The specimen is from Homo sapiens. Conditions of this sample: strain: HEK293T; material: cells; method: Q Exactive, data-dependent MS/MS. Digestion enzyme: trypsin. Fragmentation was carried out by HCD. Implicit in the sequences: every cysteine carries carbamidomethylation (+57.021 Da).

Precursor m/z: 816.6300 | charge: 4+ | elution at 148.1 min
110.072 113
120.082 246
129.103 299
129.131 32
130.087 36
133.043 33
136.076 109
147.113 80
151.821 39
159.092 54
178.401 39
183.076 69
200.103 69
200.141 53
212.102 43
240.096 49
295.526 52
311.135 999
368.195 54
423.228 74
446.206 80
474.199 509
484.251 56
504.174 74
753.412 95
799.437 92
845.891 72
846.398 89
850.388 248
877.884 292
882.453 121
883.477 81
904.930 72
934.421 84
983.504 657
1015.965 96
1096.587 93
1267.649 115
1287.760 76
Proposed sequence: QQHEMCLNHSNQFTQLGNITETTKFEK
Reliability: probable, 90%
Formula: C138H215N41O47S2 | Share of listed intensity explained: 36% | Bonds covered: 7 of 26 | Source protein: Coiled-coil and C2 domain-containing protein 1A (CC2D1A, Q6P1N0) | Location: 585-611 | Neutral mass: 3262.491 Da
Peak annotations: imm(H) = 110.072, imm(F) = 120.082, y1-18 = 129.103, y1-17 = 130.087, imm(C(cam)) = 133.043, y1 = 147.113, b2-17 = 240.096, y3 = 423.228, y6 = 753.412, y7 = 882.453, y8 = 983.504, y9 = 1096.587, y11 = 1267.649